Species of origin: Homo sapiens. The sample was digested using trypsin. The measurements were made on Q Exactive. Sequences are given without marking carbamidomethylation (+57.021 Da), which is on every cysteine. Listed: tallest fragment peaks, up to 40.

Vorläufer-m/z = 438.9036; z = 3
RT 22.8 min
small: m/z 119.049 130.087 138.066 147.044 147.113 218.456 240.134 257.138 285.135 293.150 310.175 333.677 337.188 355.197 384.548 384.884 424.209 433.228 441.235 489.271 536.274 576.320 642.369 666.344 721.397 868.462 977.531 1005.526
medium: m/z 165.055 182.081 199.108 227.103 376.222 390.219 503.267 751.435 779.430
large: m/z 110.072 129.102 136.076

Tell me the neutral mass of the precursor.
1313.689 Da [(m/z − 1.00728) × 3].

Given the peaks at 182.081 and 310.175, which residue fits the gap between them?
The gap is 128.094, which matches lysine (K), residue mass 128.095.

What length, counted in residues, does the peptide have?
Residues: 11.

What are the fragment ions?
y1 +Y (182.081) | y2 +K (310.175) | y4 +PE (536.274) | b2 +HF (285.135) | b3 +R (441.235) | b6 +PAG (666.344) | b6²⁺ (333.677) | b7 +L (779.430) | b7²⁺ (390.219) | b9 +PE (1005.526) | b9²⁺ (503.267) | y2-NH3 (293.150) | b3-NH3 (424.209) | a2 (257.138) | a7 (751.435) | a9 (977.531) | precursor-NH3³⁺ (433.228) | int. PE-CO (199.108) | int. PE (227.103) | int. PEK-H2O (337.188) | int. PEK (355.197) | immonium H (110.072) | immonium Y (136.076)

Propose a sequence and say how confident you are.
HFRPAGLPEKY
Posterior probability: 0.99

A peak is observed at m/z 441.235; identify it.
Peak at m/z 441.235, assigned b3: the first 3 residues (HFR), charge 1+.